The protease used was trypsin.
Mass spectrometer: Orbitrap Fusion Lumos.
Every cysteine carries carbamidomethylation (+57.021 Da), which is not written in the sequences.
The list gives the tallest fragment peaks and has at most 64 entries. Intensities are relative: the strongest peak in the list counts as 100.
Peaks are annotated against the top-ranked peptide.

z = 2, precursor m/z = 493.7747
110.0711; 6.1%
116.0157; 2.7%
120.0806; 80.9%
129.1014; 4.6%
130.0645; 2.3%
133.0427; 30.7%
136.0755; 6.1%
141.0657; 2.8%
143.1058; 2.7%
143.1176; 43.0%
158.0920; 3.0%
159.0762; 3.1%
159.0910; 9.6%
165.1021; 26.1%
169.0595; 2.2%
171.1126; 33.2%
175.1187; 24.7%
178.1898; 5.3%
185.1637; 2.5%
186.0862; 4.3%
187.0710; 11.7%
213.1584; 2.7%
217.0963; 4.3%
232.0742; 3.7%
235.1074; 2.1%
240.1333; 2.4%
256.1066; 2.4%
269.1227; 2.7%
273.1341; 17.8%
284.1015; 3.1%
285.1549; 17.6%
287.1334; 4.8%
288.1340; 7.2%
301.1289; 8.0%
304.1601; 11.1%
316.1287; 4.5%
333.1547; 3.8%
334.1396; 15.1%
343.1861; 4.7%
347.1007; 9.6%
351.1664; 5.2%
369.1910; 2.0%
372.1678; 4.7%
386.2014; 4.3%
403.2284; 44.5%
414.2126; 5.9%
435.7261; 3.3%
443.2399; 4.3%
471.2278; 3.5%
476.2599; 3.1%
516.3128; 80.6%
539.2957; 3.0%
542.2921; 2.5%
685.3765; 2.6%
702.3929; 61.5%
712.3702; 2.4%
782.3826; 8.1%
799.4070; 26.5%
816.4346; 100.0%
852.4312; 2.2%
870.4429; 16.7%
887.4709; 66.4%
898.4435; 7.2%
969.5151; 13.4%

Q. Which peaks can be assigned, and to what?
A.
175.1187  y1
304.1601  y2
403.2284  y3
516.3128  y4
702.3929  y5
816.4346  y6
887.4709  y7
171.1126  b2
285.1549  b3
158.0920  y1-NH3
287.1334  y2-NH3
386.2014  y3-NH3
343.1861  y5-NH3(2+)
799.4070  y6-NH3
870.4429  y7-NH3
435.7261  y7-NH3(2+)
143.1176  a2
185.1637  internal-LV-CO
186.0862  internal-AN
213.1584  internal-LV
273.1341  internal-NW-CO
301.1289  internal-NW
372.1678  internal-ANW
414.2126  internal-NWL
159.0910  imm W

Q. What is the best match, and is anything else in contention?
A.
  VANWLVER [0.99]

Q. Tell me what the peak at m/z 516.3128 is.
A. The signal at m/z 516.3128 is annotated y4: the last 4 residues (LVER), charge 1+.

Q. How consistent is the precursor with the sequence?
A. The computed m/z is 493.7745; the error is therefore +0.3 ppm.

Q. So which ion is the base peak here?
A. The ion at m/z 816.4346 is y6, corresponding to the last 6 residues (NWLVER), charge 1+.

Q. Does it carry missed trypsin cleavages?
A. The peptide contains none.